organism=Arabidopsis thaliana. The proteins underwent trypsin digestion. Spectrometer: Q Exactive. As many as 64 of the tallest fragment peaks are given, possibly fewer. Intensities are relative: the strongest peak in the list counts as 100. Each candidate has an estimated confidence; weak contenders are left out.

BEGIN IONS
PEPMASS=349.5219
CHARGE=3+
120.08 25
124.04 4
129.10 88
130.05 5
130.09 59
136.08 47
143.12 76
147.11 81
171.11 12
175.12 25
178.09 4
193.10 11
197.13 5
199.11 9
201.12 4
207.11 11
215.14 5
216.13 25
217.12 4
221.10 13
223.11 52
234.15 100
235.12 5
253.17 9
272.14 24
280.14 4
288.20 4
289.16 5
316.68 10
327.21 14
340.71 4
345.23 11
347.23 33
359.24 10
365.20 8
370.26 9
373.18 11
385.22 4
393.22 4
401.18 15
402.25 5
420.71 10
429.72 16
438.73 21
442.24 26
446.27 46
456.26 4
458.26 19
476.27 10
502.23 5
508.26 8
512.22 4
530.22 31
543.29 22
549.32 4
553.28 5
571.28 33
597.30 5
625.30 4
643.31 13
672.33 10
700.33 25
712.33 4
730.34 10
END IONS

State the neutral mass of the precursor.
The neutral mass is 1045.544 Da, from (m/z − 1.00728) × 3.

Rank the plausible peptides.
GLRDEELSK
Est. probability: 0.99
Alternative assignments: n/a

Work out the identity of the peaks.
129.10 → y1-18
130.09 → y1-17
143.12 → a2
147.11 → y1
171.11 → b2
201.12 → internal LS
216.13 → y2-18
217.12 → y2-17
234.15 → y2
272.14 → internal RD
327.21 → b3
347.23 → y3
385.22 → internal LRD
401.18 → internal RDE
429.72 → y7-18^2+
438.73 → y7^2+
442.24 → b4
458.26 → y4-18
476.27 → y4
530.22 → internal RDEE
543.29 → a5
553.28 → b5-18
571.28 → b5
672.33 → a6
700.33 → b6

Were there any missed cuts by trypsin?
The sequence shows 1: after R3.

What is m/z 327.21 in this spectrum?
Identity of m/z 327.21: b3 - the first 3 residues (GLR), charge 1+.

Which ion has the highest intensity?
mz=234.15; ion=y2; description=the last 2 residues (SK), charge 1+